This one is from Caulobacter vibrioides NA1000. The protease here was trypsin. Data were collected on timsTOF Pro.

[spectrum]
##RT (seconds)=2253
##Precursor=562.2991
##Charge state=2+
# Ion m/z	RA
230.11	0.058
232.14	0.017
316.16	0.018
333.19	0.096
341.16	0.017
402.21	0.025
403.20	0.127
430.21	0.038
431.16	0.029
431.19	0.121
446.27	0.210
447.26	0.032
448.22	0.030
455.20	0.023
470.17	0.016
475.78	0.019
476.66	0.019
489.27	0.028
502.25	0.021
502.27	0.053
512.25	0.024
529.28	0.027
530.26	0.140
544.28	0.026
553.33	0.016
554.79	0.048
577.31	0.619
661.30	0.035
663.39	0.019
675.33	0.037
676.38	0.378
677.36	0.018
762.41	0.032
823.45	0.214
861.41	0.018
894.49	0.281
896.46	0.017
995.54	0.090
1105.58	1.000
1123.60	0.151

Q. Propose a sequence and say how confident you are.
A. QTAFVMLTGR
Reliability: confident

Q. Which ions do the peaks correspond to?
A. 230.11 b2, 232.14 y2, 316.16 y3-NH3, 333.19 y3, 403.20 internal-MLTG, 430.21 b4-H2O, 431.19 b4-NH3, 446.27 y4, 448.22 b4, 489.27 y9-H2O²⁺, 529.28 b5-H2O, 530.26 b5-NH3, 577.31 y5, 661.30 b6-NH3, 676.38 y6, 823.45 y7, 894.49 y8, 995.54 y9, 1123.60 precursor